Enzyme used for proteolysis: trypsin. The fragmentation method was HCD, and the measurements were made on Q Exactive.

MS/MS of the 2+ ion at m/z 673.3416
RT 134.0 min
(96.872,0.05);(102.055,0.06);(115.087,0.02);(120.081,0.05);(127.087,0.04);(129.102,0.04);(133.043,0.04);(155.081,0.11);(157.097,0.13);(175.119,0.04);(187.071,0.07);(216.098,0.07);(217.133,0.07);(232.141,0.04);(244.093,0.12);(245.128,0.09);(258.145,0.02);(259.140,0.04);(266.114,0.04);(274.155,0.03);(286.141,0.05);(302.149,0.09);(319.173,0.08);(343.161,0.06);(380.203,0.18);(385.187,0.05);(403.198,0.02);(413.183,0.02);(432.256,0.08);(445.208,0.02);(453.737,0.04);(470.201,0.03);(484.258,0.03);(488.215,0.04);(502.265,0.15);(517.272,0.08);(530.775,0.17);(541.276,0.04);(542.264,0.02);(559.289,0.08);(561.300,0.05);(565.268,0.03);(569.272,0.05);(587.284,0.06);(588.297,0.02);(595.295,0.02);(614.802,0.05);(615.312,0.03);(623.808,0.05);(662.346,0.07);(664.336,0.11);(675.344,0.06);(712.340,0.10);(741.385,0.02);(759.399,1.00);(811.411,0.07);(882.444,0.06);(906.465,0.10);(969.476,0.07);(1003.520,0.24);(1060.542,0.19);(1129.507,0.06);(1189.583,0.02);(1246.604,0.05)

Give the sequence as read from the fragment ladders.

The uncharged mass of the precursor at m/z 673.3416 (2+) is 1344.669 Da.

y series (read from the C-terminus; start 19.018, water plus a proton):
y1 175.119: +156.101 = R
y2 232.141: +57.022 = G
y3 319.173: +87.032 = S
y4 432.256: +113.083 = L/I
y5 561.300: +129.044 = E
y6 662.346: +101.046 = T
y7 759.399: +97.053 = P
y8 906.465: +147.066 = F
y9 1003.520: +97.055 = P
y10 1060.542: +57.022 = G
y11 1189.583: +129.041 = E
y12 1246.604: +57.021 = G
MH+ - last y ion: 99.07 = V

With a proton (1.007) as the starting point, the b ladder from the N-terminus reads:
b? 157.097: +156.090 = a mass that would fit R, or G + V
b? 286.141: +129.044 = E
b? 343.161: +57.020 = G
b? 587.284: +244.123 = a mass that would fit F + P, or L/I + M

The peptide in the match is VGEGPFPTELSGR, at 1344.667 Da by calculation. The steps do not tell L from I, so the letters chosen there are not shown by the ladders.

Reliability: confident, 99%
Fragment matches:
y1: 175.119
y2: 232.141
y3: 319.173
y4: 432.256
y5: 561.300
y6: 662.346
y7: 759.399
y7^2: 380.203
y8: 906.465
y8^2: 453.737
y9: 1003.520
y9^2: 502.265
y10: 1060.542
y10^2: 530.775
y11: 1189.583
y11^2: 595.295
y12: 1246.604
y12^2: 623.808
b2: 157.097
b3: 286.141
b4: 343.161
b6: 587.284
y3-NH3: 302.149
y7-H2O: 741.385
y12-H2O^2: 614.802
b6-H2O: 569.272
a2: 129.102
a3: 258.145
a6: 559.289
prec-H2O^2: 664.336
internal GP-CO: 127.087
internal GP: 155.081
internal GE: 187.071
internal PF-CO: 217.133
internal GEG: 244.093
internal PF: 245.128
immonium E: 102.055
immonium F: 120.081